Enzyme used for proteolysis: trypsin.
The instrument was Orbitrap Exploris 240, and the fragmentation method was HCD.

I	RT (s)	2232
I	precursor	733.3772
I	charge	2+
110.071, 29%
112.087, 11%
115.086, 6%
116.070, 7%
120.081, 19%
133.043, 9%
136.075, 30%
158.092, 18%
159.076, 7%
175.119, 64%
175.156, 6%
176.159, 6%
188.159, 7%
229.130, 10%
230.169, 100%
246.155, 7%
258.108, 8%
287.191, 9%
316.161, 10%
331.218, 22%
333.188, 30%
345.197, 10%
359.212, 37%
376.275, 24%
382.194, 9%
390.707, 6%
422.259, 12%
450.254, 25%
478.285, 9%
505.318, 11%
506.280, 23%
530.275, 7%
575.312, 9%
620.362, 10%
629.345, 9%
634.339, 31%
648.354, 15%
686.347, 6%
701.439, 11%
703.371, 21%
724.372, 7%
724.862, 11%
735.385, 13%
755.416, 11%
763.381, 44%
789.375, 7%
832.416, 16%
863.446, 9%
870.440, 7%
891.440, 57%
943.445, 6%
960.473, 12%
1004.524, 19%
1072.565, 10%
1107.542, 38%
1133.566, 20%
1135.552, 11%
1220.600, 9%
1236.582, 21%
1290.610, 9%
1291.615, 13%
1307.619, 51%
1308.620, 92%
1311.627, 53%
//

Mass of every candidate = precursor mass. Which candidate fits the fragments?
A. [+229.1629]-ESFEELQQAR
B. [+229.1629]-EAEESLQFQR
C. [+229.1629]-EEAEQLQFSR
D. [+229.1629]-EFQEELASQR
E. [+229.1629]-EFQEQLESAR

It's E: [+229.1629]-EFQEQLESAR. Match counts for b and y ions: 6 for A, 5 for B, 4 for C, 10 for D and 16 for E.

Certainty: firm
Fragment ions: 112.09: imm R-NH3, 120.08: imm F, 158.09: y1-NH3, 159.08: int SA, 175.12: y1, 229.13: y2-NH3, 230.17: intact tag, 246.16: y2, 258.11: int QE, 316.16: y3-NH3, 331.22: a1, 333.19: y3, 359.21: b1, 478.29: a2, 506.28: b2, 575.31: y5, 634.34: b3, 686.35: y6-NH3, 703.37: y6, 724.37: p-H2O++, 724.86: p-NH3++, 735.39: a4, 763.38: b4, 832.42: y7, 863.45: a5, 891.44: b5, 943.45: y8-NH3, 960.47: y8, 1004.52: b6, 1107.54: y9, 1133.57: b7, 1220.60: b8